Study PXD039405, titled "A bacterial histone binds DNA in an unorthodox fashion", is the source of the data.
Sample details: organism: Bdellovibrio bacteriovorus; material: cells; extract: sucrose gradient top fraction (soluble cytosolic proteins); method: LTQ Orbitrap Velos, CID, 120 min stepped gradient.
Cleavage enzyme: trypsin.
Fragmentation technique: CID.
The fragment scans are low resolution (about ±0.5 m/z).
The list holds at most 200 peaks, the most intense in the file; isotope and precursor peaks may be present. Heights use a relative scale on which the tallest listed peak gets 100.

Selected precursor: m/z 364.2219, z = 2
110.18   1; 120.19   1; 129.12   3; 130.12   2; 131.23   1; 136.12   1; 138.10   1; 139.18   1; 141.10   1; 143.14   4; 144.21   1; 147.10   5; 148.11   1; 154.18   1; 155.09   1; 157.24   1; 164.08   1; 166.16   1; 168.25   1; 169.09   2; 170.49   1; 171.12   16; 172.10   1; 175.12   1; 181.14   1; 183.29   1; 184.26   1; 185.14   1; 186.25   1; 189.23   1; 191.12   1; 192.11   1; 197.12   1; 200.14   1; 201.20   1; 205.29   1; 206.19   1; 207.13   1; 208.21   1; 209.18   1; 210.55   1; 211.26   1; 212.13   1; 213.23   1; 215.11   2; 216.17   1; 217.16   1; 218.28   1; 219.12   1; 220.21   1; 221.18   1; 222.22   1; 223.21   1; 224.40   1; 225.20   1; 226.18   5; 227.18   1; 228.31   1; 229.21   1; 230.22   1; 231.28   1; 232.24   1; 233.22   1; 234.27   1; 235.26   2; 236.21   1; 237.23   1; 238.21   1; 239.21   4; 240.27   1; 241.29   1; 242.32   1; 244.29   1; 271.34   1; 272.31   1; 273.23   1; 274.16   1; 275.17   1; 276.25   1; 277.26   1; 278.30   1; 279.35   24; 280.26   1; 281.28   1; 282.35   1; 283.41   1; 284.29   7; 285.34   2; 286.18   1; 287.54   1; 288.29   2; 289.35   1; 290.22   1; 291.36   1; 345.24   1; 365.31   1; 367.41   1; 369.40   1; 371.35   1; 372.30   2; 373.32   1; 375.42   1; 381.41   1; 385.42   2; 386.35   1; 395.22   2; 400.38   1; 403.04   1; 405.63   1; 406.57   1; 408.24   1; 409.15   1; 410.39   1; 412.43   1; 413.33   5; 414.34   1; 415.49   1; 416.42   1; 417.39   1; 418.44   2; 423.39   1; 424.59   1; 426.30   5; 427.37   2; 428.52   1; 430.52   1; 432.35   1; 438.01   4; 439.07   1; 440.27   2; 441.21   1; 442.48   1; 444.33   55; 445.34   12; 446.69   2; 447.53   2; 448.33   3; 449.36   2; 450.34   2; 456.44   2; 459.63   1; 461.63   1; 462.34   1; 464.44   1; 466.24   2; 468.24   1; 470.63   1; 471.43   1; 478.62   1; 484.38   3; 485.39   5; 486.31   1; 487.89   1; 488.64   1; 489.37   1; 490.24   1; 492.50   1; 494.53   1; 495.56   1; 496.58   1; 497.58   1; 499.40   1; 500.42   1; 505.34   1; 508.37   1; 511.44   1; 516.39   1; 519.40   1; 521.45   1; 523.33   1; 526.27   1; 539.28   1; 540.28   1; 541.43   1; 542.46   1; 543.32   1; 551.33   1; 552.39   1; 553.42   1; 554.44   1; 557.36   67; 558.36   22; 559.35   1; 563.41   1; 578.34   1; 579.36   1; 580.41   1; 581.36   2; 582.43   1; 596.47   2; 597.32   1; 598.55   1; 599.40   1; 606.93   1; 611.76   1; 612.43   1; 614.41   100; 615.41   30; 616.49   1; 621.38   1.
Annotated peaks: {"147.10": "y1 +K", "444.33": "y4 +EAP", "557.36": "y5 +I", "279.35": "y5++", "614.41": "y6 +G", "171.12": "b2 +LG", "284.29": "b3 +I", "413.33": "b4 +E", "484.38": "b5 +A", "129.12": "y1-H2O", "226.18": "y2-H2O", "426.30": "y4-H2O", "395.22": "b4-H2O", "143.14": "a2", "414.34": "b4 M+1", "427.37": "y4-H2O M+1", "445.34": "y4 M+1", "558.36": "y5 M+1", "615.41": "y6 M+1"}
Ranked matches:
1. LGIEAPK (confident)
Mods: none | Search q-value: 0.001 | From protein: Translational regulator CsrA (csrA, A0A1Z3NBQ1) | Position in protein: 32-38 | Order not fixed by the main ion series: none